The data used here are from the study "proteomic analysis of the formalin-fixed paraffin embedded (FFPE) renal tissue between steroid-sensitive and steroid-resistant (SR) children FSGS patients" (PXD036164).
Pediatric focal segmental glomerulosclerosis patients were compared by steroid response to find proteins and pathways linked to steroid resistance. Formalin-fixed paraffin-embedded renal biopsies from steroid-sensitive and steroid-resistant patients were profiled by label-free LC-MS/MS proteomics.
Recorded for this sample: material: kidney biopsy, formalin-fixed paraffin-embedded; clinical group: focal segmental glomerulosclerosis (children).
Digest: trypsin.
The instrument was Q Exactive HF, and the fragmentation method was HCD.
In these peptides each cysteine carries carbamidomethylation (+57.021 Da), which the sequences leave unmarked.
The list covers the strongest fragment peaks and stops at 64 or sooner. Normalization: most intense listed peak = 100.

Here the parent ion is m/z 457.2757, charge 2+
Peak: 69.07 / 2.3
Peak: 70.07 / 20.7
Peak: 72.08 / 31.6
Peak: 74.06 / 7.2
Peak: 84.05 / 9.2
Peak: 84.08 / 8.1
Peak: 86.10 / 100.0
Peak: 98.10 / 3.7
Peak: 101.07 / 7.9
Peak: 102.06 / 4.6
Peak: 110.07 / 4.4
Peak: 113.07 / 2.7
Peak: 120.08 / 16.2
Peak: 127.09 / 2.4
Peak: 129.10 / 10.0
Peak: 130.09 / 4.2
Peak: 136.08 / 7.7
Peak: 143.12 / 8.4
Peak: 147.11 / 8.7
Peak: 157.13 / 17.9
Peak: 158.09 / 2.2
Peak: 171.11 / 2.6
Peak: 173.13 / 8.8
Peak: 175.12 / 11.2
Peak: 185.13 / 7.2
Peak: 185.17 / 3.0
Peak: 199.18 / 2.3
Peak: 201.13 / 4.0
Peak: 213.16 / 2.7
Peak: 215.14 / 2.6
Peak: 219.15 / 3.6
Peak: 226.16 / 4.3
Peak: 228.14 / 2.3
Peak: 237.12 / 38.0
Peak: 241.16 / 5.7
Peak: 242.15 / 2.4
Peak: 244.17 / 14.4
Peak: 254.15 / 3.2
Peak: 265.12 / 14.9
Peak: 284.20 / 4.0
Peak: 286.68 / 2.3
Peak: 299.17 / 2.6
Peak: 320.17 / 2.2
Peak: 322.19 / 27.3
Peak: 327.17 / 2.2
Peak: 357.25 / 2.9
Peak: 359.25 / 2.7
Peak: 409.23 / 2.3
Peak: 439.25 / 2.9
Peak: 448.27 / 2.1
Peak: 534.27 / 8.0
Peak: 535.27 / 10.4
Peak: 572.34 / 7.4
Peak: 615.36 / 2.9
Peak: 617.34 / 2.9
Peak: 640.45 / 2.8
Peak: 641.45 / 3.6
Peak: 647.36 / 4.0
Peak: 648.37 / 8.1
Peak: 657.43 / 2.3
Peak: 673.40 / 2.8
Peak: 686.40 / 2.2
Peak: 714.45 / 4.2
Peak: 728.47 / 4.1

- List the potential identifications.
  QVSEILPK (good)

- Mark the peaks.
  70.07 (imm. P) | 72.08 (imm. V) | 84.05 (imm. E-18) | 84.08 (imm. K-17) | 86.10 (imm. L/I) | 101.07 (a1) | 102.06 (imm. E) | 129.10 (y1-18) | 130.09 (y1-17) | 147.11 (y1) | 226.16 (y2-18) | 228.14 (b2) | 244.17 (y2) | 357.25 (y3) | 448.27 (precursor-18^2+)